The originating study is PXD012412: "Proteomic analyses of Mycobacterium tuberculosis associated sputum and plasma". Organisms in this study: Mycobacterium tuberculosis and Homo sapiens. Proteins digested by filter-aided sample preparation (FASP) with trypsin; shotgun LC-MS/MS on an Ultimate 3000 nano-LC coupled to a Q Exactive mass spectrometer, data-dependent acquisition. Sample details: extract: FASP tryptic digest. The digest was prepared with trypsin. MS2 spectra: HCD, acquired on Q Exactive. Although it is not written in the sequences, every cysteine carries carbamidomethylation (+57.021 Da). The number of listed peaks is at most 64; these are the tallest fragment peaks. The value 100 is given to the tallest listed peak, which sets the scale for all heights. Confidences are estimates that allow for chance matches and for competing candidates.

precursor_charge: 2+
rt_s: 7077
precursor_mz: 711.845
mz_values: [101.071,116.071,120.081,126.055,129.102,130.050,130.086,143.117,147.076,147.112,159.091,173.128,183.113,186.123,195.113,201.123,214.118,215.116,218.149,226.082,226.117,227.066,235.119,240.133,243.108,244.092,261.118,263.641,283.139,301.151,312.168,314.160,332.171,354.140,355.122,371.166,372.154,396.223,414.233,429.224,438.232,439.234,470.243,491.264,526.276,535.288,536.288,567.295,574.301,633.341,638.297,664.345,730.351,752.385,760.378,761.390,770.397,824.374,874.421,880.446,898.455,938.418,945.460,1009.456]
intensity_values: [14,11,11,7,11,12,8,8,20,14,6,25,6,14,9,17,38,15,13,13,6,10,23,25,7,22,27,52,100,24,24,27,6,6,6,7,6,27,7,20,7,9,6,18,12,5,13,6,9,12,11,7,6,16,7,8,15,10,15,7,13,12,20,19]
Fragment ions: 147.112: y1 | 218.149: y2 | 491.264: y4 | 638.297: y5 | 824.374: y6 | 938.418: y7 | 1009.456: y8 | 214.118: b2 | 301.151: b3 | 414.233: b4 | 129.102: y1-H2O | 130.086: y1-NH3 | 201.123: y2-NH3 | 574.301: y5-CH4SO | 760.378: y6-CH4SO | 874.421: y7-CH4SO | 945.460: y8-CH4SO | 283.139: b3-H2O | 396.223: b4-H2O | 186.123: a2 | 159.091: immonium W
Possible peptides:
1) [Carbamyl]-GISLANWM[Oxidation]CLAK | very likely, 85%
2) other | long shot, 15%
Modified residues: carbamylation on the N-terminus and oxidation on M8
Formula: C61H99N17O18S2
Monoisotopic mass: 1421.6795 Da
Intensity explained: 41%
Protein match: Lysozyme C (LYZ, P61626)
Location: 40-51
Taxon: Homo sapiens
Order not shown by the fragments: G1-I2, C9-L10